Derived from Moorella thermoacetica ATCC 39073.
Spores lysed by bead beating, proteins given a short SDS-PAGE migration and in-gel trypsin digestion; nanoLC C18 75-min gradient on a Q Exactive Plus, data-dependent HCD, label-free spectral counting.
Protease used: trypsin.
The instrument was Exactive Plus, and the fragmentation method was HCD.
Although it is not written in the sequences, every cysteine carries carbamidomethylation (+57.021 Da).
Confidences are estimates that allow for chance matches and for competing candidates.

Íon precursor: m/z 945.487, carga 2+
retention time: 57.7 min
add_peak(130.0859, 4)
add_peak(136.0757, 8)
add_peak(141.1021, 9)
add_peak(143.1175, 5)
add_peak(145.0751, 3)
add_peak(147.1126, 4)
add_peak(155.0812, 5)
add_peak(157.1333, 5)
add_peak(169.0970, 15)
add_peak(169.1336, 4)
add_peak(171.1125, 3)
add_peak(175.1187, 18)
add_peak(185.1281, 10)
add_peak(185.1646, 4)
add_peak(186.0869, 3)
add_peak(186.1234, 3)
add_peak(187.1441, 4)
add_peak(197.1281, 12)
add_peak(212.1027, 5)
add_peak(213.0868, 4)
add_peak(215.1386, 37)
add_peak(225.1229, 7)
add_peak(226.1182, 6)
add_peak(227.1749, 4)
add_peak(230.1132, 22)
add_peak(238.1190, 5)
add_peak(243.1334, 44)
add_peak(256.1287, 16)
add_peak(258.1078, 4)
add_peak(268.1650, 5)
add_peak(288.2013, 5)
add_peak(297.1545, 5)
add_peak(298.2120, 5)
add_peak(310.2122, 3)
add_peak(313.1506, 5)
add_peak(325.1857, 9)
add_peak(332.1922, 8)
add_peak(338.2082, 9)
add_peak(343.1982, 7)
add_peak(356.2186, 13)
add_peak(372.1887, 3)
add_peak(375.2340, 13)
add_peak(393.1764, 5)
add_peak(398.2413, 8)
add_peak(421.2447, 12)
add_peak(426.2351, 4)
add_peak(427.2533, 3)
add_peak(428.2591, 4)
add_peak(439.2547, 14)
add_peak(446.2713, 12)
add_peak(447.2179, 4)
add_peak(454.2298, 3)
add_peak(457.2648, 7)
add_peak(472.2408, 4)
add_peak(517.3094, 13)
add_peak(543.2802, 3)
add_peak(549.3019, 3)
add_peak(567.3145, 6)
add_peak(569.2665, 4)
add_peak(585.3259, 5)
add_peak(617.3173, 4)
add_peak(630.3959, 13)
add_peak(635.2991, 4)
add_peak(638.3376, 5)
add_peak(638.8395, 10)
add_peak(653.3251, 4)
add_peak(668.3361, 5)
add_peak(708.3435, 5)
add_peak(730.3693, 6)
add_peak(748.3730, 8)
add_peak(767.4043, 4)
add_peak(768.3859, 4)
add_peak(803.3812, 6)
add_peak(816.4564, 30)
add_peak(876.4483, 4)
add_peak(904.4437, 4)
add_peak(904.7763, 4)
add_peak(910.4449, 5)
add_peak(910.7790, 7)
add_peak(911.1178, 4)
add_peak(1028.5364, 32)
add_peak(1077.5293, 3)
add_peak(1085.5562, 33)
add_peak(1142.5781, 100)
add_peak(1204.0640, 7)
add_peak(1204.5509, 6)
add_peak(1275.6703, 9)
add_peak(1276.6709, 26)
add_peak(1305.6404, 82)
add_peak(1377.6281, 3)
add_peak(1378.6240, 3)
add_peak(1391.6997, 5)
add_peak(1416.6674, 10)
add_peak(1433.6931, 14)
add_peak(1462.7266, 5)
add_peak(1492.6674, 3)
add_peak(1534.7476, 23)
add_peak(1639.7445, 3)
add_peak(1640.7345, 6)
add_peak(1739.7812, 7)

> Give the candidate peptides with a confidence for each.
EIITQYGGPDGELAASLR (0.99)

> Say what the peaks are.
175.12  y(1)
288.20  y(2)
375.23  y(3)
446.27  y(4)
517.31  y(5)
630.40  y(6)
816.46  y(8)
1028.54  y(10)
1085.56  y(11)
543.28  y(11) 2+
1142.58  y(12)
1305.64  y(13)
653.33  y(13) 2+
1433.69  y(14)
1534.75  y(15)
243.13  b(2)
356.22  b(3)
457.26  b(4)
585.33  b(5)
428.26  y(4)-H2O
1416.67  y(14)-NH3
708.34  y(14)-H2O 2+
225.12  b(2)-H2O
338.21  b(3)-H2O
439.25  b(4)-H2O
567.31  b(5)-H2O
730.37  b(6)-H2O
215.14  a(2)
155.08  int GP
157.13  int LA-CO
185.13  int LA
212.10  int GGP
213.09  int PD
227.17  int II
230.11  int TQ
325.19  int ITQ-H2O
343.20  int ITQ
393.18  int TQY
136.08  immonium Y

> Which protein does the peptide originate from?
Manganese containing catalase (Moth_1392, Q2RIN4), residues 24 to 41; it is shared, with other genes numbering 2.